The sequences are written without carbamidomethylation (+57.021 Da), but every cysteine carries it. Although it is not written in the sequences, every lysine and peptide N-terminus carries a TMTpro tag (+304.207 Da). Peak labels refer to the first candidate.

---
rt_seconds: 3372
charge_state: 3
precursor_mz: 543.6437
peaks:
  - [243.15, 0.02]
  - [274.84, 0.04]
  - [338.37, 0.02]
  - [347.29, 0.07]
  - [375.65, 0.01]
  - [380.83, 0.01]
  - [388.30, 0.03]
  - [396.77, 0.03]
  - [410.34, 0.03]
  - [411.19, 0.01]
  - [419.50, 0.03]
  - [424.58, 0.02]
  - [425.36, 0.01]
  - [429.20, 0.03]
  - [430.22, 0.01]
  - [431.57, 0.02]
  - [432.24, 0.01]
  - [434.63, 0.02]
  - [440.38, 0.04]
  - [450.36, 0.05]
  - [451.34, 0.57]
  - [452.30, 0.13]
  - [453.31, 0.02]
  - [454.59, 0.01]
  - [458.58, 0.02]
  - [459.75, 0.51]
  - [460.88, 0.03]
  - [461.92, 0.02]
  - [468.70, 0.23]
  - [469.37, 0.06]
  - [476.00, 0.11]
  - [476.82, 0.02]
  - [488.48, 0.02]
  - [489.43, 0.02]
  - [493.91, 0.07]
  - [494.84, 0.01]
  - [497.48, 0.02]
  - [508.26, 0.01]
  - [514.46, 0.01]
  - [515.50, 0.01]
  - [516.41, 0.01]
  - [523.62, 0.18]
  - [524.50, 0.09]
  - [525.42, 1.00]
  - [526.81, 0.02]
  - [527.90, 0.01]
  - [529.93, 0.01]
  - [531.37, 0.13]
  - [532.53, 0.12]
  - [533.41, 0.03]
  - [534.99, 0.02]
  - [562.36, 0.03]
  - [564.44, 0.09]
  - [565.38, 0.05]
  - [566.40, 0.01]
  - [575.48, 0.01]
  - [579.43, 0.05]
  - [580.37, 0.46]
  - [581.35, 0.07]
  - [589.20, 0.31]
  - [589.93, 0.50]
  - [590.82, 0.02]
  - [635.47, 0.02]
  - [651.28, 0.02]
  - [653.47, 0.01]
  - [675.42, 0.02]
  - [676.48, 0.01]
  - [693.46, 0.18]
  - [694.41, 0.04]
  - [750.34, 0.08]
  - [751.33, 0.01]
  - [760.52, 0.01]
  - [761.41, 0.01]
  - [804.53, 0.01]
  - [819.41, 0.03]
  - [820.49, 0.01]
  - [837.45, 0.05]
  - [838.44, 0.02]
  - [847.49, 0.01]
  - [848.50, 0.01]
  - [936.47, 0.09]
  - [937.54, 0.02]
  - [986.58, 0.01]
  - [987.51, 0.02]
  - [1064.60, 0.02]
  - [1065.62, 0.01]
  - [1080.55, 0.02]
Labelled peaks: 451.34 y1 +K, 580.37 y2 +E, 693.46 y3 +L, 347.29 y3++, 396.77 y4++ +V, 440.38 y5++ +S, 651.28 b3 +CDA, 750.34 b4 +V, 837.45 b5 +S, 936.47 b6 +V, 468.70 b6++, 589.93 b8++ +LE, 675.42 y3-H2O, 819.41 b5-H2O, 410.34 b5-H2O++, 459.75 b6-H2O++, 525.42 b7++ or y7++, 452.30 y1 isotope, 581.35 y2 isotope, 676.48 y3-H2O isotope, 694.41 y3 isotope, 751.33 b4 isotope, 820.49 b5-H2O isotope, 838.44 b5 isotope, 937.54 b6 isotope
Possible sequences: {"CDAVSVLEK": "very strong"}
Formula: C58[13C]14H123N13[15N]4O22S; Calculated mass: 1627.9100 Da; Mass error: -0.5 ppm; Explained intensity: 66%; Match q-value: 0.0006

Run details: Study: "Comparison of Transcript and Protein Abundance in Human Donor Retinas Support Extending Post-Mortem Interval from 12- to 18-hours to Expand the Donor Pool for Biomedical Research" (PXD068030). Sample source (organism): Homo sapiens. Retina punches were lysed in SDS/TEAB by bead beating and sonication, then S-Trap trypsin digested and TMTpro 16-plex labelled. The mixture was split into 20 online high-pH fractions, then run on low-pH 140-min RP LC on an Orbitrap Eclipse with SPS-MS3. Sample conditions: material: retina (macular punch inferior to fovea); mixed in multiplex: post-mortem interval 12 h and 18 h, 7 donors; fraction: high pH fraction 26% acetonitrile. Protein cleavage by trypsin. Mass spectrometer: Orbitrap Eclipse. Fragmentation method: CID. Low-resolution MS/MS; allow 0.5 m/z on fragment masses.